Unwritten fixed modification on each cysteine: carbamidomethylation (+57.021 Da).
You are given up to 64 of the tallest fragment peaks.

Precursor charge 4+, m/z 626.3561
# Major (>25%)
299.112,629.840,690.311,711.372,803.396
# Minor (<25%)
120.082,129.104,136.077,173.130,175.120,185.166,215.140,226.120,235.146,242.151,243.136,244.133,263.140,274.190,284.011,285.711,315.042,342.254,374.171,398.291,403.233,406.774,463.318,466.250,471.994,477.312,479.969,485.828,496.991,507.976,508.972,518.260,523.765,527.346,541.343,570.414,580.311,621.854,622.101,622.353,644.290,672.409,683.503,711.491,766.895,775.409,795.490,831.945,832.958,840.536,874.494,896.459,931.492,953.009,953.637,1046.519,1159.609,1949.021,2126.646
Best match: RLKTVLELQYVLDKLGDDEVR [very strong]
PTMs: none
Chemical formula: C111H188N30O35
Monoisotopic mass: 2501.3853 Da
Error: +4.0 ppm
Explained intensity: 64%
Bonds covered: 16 of 20
Protein: Caprin-1 (CAPRIN1, Q14444)
Position in protein: 145-165
Species: Homo sapiens
Neutral mass: 2501.395 Da
Stretches of unproven order: R1-K3, T4-V5, G16-D17
Ions assigned: y6 (690.31); y12^2 (711.37); y7 (803.40); y11^2 (629.84); y13-17^2 (766.90); y13^2 (775.41); y9 (1046.52); y10^2 (580.31); b7 (840.54); y10 (1159.61); y2 (274.19); y14^2 (831.95); y8 (931.49); precursor-17^4 (622.10); precursor-17^4 13C (622.35); y4 (518.26); b9^2 (541.34); b6 (711.49); b8^2 (477.31); int(LE) (243.14); y3 (403.23); y9^2 (523.77); int(YV-28) (235.15); immonium Y (136.08); y15^2 (896.46); y8^2 (466.25); precursor-18^4 (621.85); int(DK) (244.13); y16^2 (953.01); y1 (175.12); b3 (398.29); int(LE-28) (215.14); int(LQ) (242.15); int(YV) (263.14); a6 (683.50); b11^2 (672.41)

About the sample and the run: The sample comes from Homo sapiens. The peptides result from digestion with trypsin. The fragmentation method was HCD.